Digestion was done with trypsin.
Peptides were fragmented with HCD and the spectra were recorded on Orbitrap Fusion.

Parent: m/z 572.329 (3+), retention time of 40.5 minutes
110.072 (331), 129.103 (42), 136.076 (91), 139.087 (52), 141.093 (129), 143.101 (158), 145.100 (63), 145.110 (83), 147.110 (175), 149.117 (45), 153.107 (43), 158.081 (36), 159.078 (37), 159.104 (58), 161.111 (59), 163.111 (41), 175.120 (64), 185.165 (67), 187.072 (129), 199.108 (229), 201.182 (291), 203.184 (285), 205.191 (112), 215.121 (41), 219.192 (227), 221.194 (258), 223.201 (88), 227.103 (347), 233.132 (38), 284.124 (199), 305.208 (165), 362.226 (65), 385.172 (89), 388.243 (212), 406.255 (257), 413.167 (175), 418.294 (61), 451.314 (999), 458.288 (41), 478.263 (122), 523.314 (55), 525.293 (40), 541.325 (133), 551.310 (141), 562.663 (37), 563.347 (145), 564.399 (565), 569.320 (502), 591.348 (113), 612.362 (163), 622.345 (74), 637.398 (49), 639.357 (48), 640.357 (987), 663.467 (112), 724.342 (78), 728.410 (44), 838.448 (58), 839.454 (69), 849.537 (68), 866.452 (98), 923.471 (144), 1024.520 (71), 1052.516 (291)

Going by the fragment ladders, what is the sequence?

The precursor at m/z 572.329 with charge 3+ has a neutral mass of 1713.965 Da.

Here is the y series, read from the C-terminus and starting from water plus a proton (19.018):
y1 451.314: +432.296 = K(+304.21)
y2 564.399: +113.085 = L/I
y3 663.467: +99.068 = V
y(n) 849.537: +186.070 = perhaps W, or A + D, or E + G (order unknown)
Subtract the last y ion from the whole peptide (MH+): 865.44 = unidentified residues

b series read N-terminus first; origin at a proton (1.007):
b1 406.255: +405.248 = T with the terminal +304.21
b2 569.320: +163.065 = Y
b3 640.357: +71.037 = A
b5 866.452: +226.095 = perhaps E + P (order unknown)
b6 923.471: +57.019 = G
b7 1052.516: +129.045 = E
From the end of the b ladder to the whole peptide (MH+, less water): 644.45 = unidentified residues

That gives [+304.2054]-TYA{226.095}GEVLK[+304.2054]; these steps do not settle the rest. Any L could be I.

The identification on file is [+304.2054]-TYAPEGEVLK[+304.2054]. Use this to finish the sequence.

- PE: calculated 226.095, observed 226.095
Peptide mass: 1713.976 Da (calculated).

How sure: very strong, 99%
Fragment ions: y1+ = 451.314 | y2+ = 564.399 | y3+ = 663.467 | y5+ = 849.537 | b1+ = 406.255 | b2+ = 569.320 | b3+ = 640.357 | b5+ = 866.452 | b6+ = 923.471 | b7+ = 1052.516 | y4-NH3++ = 388.243 | b2-H2O+ = 551.310 | b3-H2O+ = 622.345 | a2+ = 541.325 | a3+ = 612.362 | a7+ = 1024.520 | int EG = 187.072 | int PE-CO = 199.108 | int PE = 227.103 | int PEG = 284.124 | int PEGE = 413.167 | imm Y = 136.076 | tag ion = 305.208